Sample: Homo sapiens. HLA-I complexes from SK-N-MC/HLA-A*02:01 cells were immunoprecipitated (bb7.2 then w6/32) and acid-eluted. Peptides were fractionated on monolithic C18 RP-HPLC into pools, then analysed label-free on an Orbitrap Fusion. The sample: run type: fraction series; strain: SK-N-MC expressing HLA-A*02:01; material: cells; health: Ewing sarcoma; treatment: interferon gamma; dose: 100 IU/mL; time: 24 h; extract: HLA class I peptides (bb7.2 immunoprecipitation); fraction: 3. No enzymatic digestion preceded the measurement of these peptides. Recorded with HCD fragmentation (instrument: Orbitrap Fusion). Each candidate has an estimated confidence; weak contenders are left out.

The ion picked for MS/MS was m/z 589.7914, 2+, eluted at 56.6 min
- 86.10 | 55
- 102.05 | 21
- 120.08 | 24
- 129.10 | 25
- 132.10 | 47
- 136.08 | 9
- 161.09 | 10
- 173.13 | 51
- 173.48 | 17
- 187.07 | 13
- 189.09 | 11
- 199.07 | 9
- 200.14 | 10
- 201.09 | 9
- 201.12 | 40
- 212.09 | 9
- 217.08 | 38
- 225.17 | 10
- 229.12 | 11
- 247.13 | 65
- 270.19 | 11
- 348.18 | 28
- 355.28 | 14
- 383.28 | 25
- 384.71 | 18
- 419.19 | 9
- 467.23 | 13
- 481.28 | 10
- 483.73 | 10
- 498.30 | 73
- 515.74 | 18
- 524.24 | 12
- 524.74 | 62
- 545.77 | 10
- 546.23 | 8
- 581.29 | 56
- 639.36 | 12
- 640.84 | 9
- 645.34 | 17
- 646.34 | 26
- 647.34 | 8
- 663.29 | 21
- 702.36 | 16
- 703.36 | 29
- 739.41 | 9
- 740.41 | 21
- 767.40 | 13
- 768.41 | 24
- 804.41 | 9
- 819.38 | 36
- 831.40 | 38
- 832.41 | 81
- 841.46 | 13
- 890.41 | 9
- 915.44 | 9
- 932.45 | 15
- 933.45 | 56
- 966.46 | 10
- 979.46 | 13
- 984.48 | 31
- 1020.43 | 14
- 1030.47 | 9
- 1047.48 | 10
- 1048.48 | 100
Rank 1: RLLDM(ox)GETDL
Confidence: 0.99
Calculated mass: 1177.5649 Da; Share of listed intensity explained: 32%; Cleavages seen: 8 of 9; Protein match: Protein unc-45 homolog A (UNC45A, Q9H3U1); Residues: 202-211
Identified fragments: 498.30 -> b4, 247.13 -> y2, 86.10 -> Imm-L/I, 132.10 -> y1, 831.40 -> b7, 348.18 -> y3, 383.28 -> b3, 102.05 -> Imm-E, 645.34 -> b5, 702.36 -> b6, 932.45 -> b8, 355.28 -> a3, 767.40 -> b7-CH4SO, 524.24 -> b9^2, 229.12 -> y2-H2O, 270.19 -> b2, 1047.48 -> b9, 481.28 -> b4-NH3